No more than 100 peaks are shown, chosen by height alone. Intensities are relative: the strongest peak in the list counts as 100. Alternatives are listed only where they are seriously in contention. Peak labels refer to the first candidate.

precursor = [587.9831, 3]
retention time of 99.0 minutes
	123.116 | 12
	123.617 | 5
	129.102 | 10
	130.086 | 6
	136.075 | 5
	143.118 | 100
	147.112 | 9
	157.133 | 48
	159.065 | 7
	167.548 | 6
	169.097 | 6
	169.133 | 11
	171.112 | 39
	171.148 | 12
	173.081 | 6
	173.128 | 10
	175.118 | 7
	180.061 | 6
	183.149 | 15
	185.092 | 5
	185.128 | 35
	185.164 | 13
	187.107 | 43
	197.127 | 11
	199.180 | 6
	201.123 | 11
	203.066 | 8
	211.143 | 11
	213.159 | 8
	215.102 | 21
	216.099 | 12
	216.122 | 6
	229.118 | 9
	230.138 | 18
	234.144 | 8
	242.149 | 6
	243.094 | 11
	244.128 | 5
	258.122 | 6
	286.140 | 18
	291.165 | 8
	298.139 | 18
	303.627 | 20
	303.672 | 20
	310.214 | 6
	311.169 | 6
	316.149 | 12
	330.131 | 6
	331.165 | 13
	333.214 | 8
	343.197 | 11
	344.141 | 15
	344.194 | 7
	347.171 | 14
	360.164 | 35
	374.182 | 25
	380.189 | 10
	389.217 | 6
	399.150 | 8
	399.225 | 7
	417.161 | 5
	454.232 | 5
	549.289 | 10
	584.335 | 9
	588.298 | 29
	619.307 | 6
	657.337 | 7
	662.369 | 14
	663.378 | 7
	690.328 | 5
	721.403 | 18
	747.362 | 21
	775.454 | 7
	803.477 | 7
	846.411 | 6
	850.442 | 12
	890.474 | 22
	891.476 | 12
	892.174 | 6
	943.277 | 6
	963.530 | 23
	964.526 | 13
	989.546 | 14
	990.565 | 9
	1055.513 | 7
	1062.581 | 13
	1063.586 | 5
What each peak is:
y1 +K	147.112
y2 +N(-nh3)	244.128
y3 +V	343.197
y5 +IQ	584.335
y6 +H	721.403
y7 +E	850.442
y8 +I	963.530
y9 +V	1062.581
b2 +GL	171.112
b3 +D	286.140
y1-H2O	129.102
y1-NH3	130.086
y4-NH3	454.232
a2	143.118
internal DSL-H2O	298.139
internal DSL	316.149
internal DVD	330.131
internal IEH	380.189
internal DVDS	417.161
y8+i	964.526
y9+i	1063.586
Hits:
* GLDVDSLVIEHIQVN(-nh3)K - fair, 65%
* GLDVDSLVIEHIQ(-nh3)VNK - speculative, 5%
The site of the modification is ambiguous.
Observed mass: 1760.927 Da

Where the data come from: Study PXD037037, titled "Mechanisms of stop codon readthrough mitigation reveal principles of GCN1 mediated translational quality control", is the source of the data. Organisms in this study: Caenorhabditis elegans and Homo sapiens. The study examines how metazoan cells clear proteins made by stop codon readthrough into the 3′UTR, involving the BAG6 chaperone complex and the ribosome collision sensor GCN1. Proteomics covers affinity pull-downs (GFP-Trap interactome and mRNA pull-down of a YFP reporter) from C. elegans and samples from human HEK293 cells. The proteins underwent trypsin digestion. Instrument and fragmentation method: Q Exactive HF, HCD.